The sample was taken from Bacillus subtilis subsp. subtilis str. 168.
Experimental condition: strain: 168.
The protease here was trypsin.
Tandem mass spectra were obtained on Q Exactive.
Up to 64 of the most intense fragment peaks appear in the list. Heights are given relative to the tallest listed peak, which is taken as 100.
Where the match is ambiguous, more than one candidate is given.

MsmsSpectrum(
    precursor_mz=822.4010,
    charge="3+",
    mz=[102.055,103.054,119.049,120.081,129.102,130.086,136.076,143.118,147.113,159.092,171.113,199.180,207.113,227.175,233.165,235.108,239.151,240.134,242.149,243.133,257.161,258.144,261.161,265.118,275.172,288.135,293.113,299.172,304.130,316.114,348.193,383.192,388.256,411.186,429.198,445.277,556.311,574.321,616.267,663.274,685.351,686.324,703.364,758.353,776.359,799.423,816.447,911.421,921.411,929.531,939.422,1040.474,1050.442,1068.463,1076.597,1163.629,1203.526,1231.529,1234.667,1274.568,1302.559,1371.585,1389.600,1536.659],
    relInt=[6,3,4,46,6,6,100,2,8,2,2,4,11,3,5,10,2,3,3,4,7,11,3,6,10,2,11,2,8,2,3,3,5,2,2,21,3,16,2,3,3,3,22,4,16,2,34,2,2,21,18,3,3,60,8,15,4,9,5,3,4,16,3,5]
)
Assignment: EDRDFLYEYASFLLEEGLQK - 0.99
Modified residues: none
Molecular formula: C113H165N25O37
Monoisotopic mass: 2464.1798 Da
Protein match: TPR repeat-containing protein YpiA (ypiA, P54389)
Protein positions: 372-391
Measured neutral mass: 2464.181 Da
Marked peaks:
y1 147.113
y2 275.172
y3 388.256
y4 445.277
y5 574.321
y6 703.364
y7 816.447
y8 929.531
y9 1076.597
y10 1163.629
y11 1234.667
b5 663.274
b6 776.359
b7 939.422
b8 1068.463
b9 1231.529
b9++ 616.267
b10 1302.559
b11 1389.600
b12 1536.659
y1-H2O 129.102
y1-NH3 130.086
y2-H2O 257.161
y2-NH3 258.144
y5-H2O 556.311
y6-H2O 685.351
y7-NH3 799.423
b6-H2O 758.353
b7-H2O 921.411
b11-H2O 1371.585
a1 102.055
a7 911.421
a8 1040.474
a9 1203.526
a10 1274.568
int(GL-CO) 143.118
int(GL) 171.113
int(LL-CO) 199.180
int(YA-CO) 207.113
int(LL) 227.175
int(FL-CO) 233.165
int(YA) 235.108
int(LQ) 242.149
int(LE) 243.133
int(FL) 261.161
int(YE-CO) 265.118
int(YE) 293.113
int(GLQ) 299.172
int(EEG) 316.114
int(SFL) 348.193
int(LEEG) 429.198
imm F 120.081
imm Y 136.076